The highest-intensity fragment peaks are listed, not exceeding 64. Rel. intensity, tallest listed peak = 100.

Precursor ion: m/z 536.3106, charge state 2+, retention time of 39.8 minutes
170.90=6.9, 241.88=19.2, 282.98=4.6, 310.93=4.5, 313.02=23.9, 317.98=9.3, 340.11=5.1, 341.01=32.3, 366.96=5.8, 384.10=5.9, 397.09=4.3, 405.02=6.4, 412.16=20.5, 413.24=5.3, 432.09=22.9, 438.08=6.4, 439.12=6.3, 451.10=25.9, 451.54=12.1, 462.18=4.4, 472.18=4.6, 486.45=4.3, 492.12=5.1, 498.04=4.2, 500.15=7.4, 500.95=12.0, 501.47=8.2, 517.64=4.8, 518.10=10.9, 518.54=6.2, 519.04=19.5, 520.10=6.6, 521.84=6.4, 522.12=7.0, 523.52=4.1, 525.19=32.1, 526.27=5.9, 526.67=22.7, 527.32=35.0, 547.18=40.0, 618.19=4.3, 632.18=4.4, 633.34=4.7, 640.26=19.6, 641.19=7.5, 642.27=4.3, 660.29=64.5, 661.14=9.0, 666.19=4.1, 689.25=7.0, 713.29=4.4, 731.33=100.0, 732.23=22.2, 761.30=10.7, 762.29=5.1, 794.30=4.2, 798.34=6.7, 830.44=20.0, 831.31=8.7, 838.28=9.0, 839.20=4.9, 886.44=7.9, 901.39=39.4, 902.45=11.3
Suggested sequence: AVAVAIDGTVR
P(correct): 0.99
Other candidates: nothing close
Modified residues: none
Mass error: -1.6 ppm
Bonds covered: 8 of 10
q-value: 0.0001
Precursor neutral mass: 1070.607 Da
Stretches of unproven order: G8-T9, V10-R11
Fragment annotation: 731.33 [y7] | 660.29 [y6] | 547.18 [y5] | 901.39 [y9] | 527.32 [precursor-H2O²⁺] | 341.01 [b4] | 525.19 [b6] | 451.10 [y9²⁺] | 432.09 [y4] | 732.23 [y7+i] | 412.16 [b5] | 830.44 [y8] | 640.26 [b7] | 500.95 [y10²⁺] | 902.45 [y9+i] | 661.14 [y6+i] | 831.31 [y8+i] | 641.19 [b7+i] | 798.34 [b9] | 526.27 [b6+i] | 413.24 [b5+i] | 713.29 [y7-H2O]

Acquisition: Sample: Rhizobium cf. leguminosarum. The sample: material: whole cell lysate; treatment: sulfoquinovose. Proteolysis: trypsin. Acquisition: CID on LTQ Orbitrap Elite. MS2 resolution: low (0.5 m/z tolerance).